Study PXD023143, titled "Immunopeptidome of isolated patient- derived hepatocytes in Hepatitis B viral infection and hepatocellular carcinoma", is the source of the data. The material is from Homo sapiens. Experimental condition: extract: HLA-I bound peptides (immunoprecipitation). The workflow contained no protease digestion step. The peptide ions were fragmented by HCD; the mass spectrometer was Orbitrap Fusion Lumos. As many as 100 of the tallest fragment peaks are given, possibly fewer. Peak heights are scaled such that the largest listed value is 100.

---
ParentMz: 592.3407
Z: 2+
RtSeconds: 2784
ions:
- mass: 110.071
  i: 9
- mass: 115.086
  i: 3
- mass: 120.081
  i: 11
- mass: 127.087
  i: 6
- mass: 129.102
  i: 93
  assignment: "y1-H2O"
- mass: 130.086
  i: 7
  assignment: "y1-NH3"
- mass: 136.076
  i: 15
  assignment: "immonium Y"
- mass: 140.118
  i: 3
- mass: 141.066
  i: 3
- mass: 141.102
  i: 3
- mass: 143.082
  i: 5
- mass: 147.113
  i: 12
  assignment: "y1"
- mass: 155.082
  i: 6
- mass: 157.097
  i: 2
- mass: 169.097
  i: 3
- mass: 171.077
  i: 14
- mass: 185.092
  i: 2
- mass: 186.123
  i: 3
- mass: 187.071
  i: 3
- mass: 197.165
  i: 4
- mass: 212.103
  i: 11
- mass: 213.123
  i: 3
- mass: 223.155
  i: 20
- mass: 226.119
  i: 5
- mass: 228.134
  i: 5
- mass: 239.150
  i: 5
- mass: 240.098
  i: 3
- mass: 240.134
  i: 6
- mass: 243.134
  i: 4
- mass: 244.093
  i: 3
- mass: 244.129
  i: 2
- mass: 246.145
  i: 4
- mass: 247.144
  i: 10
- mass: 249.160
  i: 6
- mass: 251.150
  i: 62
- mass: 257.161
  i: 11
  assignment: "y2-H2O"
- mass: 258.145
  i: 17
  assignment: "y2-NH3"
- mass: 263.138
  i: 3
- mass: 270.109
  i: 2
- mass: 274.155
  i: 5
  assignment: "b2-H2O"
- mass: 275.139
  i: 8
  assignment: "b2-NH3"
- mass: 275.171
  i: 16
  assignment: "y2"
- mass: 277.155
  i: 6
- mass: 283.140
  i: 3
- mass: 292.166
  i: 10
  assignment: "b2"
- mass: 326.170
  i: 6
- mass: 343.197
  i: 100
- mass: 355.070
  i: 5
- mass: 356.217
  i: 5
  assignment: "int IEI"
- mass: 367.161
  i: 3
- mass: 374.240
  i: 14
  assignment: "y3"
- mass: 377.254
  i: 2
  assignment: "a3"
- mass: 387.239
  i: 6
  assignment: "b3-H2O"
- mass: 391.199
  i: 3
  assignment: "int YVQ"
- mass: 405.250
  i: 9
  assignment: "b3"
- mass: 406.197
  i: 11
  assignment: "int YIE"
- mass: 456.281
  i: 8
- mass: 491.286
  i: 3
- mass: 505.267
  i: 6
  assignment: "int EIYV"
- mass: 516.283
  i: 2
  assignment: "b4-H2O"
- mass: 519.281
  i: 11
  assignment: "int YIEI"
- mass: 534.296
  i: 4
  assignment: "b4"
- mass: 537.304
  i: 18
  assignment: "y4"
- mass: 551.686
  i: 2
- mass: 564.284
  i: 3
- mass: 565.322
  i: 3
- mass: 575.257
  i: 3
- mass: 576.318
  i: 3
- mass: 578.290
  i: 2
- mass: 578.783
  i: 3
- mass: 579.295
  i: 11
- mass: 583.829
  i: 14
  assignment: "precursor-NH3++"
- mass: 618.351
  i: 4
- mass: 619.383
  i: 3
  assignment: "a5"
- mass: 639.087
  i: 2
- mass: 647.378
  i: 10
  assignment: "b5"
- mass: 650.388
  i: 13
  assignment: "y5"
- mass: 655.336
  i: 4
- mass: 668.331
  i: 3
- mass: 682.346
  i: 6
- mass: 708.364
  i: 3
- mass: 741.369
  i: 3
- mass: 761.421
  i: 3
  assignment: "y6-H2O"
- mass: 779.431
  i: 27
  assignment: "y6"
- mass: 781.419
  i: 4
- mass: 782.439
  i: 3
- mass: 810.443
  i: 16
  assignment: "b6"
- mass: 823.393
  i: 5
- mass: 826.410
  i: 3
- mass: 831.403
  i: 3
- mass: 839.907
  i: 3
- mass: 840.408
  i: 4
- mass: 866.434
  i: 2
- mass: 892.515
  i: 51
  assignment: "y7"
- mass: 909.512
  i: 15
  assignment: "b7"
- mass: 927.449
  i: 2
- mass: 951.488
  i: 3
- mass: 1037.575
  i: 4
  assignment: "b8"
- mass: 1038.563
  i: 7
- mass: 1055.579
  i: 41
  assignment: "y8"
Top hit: KYIEIYVQK
Confidence in the match: 99%
PTMs: none | Molecular formula: C57H90N12O15 | Monoisotopic mass: 1182.6649 Da | Intensity explained: 51% | Bond coverage: 8 of 8 | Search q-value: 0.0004 | Measured neutral mass: 1182.667 Da